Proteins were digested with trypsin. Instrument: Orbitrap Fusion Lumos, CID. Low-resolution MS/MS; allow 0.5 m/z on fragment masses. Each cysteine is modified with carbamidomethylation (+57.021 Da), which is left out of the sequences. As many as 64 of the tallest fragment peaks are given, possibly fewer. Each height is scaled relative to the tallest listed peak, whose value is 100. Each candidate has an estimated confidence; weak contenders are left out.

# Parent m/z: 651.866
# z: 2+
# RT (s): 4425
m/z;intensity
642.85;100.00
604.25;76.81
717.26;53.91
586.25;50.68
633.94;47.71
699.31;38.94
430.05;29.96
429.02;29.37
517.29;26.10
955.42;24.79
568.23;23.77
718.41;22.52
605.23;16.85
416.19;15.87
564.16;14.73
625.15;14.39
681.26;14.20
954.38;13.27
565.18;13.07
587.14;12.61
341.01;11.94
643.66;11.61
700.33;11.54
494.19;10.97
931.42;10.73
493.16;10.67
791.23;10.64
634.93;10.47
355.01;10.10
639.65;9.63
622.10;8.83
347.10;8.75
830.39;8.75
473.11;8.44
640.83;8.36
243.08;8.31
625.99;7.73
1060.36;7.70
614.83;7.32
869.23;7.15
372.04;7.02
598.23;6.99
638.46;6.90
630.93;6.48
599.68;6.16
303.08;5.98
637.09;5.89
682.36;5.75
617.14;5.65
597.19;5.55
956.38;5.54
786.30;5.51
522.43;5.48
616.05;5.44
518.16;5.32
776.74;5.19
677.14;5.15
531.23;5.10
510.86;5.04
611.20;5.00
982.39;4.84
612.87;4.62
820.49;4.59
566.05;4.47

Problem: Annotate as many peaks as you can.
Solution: 303.08 -> y2, 416.19 -> y3, 517.29 -> y4, 604.25 -> y5, 717.26 -> y6, 830.39 -> y7, 931.42 -> y8, 243.08 -> b2, 372.04 -> b3, 473.11 -> b4, 586.25 -> b5, 699.31 -> b6, 786.30 -> b7, 568.23 -> b5-18, 681.26 -> b6-18, 982.39 -> b9-18, 642.85 -> p-18^2, 518.16 -> y4 isotope, 587.14 -> b5 isotope, 605.23 -> y5 isotope, 682.36 -> b6-18 isotope, 718.41 -> y6 isotope

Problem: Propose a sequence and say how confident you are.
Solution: LEETLLSTLQR, 0.99

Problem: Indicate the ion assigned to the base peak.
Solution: m/z 642.85 is identified as p-18^2, representing the whole peptide after loss of water.